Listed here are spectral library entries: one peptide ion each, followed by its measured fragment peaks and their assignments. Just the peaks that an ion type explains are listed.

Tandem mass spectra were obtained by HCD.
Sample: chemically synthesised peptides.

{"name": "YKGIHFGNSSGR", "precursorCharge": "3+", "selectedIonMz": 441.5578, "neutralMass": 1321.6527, "x": [136.076,724.337,577.269,110.071,120.081,431.201,308.171,861.396,257.140,285.134,520.247,406.207,436.266,560.243,175.119,707.310,319.173,158.092,580.301,599.330,503.220,422.690,251.150,516.253,232.140,302.146,215.114,571.339,559.255,1031.510,422.196], "h": [100,82,82,59,34,33,24,16,15,15,14,11,10,9,9,8,7,6,6,5,4,4,4,4,4,4,4,4,3,3,3], "ann": ["imm. Y","y7","y6","imm. H","imm. F","y8++","internal GIH","y8","internal HF-CO","internal HF","y5","y4","internal KGIH","y6-NH3","y1","y7-NH3","y3","y1-NH3","y11++","b5","y5-NH3","y8-NH3++","internal IH","y10++","y2","y3-NH3","y2-NH3","a5","y6-H2O","y10","y8-H2O++"]}
P(correct): 0.99

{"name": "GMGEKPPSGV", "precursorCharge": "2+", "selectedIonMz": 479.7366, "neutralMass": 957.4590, "x": [770.404,161.074,189.069,470.732,584.340,456.245,375.133,713.382,784.368,451.226,175.108,841.387,385.707,246.090,752.395,187.072,118.086,347.138,503.230], "h": [100,35,27,23,14,9,6,6,5,5,5,5,5,4,3,2,2,2,2], "ann": ["y8","a2","b2","prec-H2O++","y6","y5","b4","y7","b8","y9++","y2","b9","y8++","b3","y8-H2O","internal GE","y1","a4","b5"]}
P(correct): 0.99